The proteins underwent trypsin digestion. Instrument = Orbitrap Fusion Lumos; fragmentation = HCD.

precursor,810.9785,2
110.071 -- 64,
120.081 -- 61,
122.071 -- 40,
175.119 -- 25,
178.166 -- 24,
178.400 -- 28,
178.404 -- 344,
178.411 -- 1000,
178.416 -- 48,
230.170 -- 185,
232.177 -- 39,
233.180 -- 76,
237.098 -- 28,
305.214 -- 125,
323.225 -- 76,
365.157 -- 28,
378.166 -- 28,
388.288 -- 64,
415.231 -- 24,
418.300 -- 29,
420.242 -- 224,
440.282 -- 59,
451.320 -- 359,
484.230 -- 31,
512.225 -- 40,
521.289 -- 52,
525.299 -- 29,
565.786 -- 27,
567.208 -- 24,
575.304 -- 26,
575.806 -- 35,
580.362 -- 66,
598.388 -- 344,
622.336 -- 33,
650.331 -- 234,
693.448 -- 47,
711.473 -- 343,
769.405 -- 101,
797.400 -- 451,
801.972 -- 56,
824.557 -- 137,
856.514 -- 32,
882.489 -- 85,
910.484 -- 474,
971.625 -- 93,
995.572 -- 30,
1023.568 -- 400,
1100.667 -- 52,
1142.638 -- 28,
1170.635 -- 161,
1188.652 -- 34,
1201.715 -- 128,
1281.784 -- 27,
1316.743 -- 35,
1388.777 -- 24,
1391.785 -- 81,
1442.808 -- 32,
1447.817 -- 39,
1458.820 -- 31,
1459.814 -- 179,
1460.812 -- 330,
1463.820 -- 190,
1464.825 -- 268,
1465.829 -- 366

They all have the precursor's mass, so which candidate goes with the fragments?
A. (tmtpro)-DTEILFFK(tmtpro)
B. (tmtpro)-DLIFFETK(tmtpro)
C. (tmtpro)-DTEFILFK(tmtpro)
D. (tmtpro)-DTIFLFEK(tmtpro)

(tmtpro)-DTEFILFK(tmtpro), candidate C. Matched ions (b and y): 10 for A, 4 for B, 14 for C and 7 for D.

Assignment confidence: 99%
Assigned peaks: 910.48 (b5); 797.40 (b4); 1023.57 (b6); 451.32 (y1); 598.39 (y2); 711.47 (y3); 650.33 (b3); 420.24 (b1); 1170.64 (b7); 824.56 (y4); 1201.72 (y7); 305.21 (whole tag); 769.41 (a4); 971.63 (y5); 882.49 (a5); 120.08 (immonium F); 801.97 (p-H2O++); 521.29 (b2); 1100.67 (y6); 622.34 (a3); 995.57 (a6); 378.17 (int. TEF); 1142.64 (a7)